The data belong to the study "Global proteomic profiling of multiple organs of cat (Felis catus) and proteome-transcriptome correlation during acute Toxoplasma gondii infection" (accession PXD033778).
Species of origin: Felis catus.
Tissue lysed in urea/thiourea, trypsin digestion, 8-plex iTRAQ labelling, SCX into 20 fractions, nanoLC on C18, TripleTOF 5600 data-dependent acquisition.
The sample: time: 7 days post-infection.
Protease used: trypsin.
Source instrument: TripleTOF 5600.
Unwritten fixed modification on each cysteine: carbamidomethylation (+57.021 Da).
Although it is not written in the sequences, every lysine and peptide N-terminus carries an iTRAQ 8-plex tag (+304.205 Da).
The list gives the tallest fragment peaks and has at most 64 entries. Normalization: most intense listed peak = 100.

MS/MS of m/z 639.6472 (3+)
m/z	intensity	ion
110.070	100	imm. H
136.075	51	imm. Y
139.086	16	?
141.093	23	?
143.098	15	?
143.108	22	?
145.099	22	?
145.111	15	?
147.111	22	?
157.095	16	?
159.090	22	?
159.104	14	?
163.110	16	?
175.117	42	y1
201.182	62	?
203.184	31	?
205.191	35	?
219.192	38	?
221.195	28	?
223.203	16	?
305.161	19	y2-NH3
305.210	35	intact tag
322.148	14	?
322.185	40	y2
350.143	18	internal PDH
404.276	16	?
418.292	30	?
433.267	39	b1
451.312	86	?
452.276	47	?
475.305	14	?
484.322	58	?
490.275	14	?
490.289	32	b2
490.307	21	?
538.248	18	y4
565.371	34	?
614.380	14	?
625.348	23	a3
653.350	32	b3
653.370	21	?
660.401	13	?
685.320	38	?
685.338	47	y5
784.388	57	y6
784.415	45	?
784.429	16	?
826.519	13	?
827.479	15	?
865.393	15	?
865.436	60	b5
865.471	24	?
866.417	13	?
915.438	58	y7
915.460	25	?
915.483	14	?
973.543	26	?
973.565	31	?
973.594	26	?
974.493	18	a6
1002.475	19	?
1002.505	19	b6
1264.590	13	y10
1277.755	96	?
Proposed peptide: QGYPDHMVFSEFR - very strong, 99%
Mods: only the fixed ones
Molecular formula: C80[13C]7H125N22[15N]O24S
Backbone bonds with an ion: 10 of 12
Protein match: Myosin XVIIIA (MYO18A, A0ABI8AK07)
Location: 1066-1078
Protein's organism: Felis catus
Precursor neutral mass: 1915.920 Da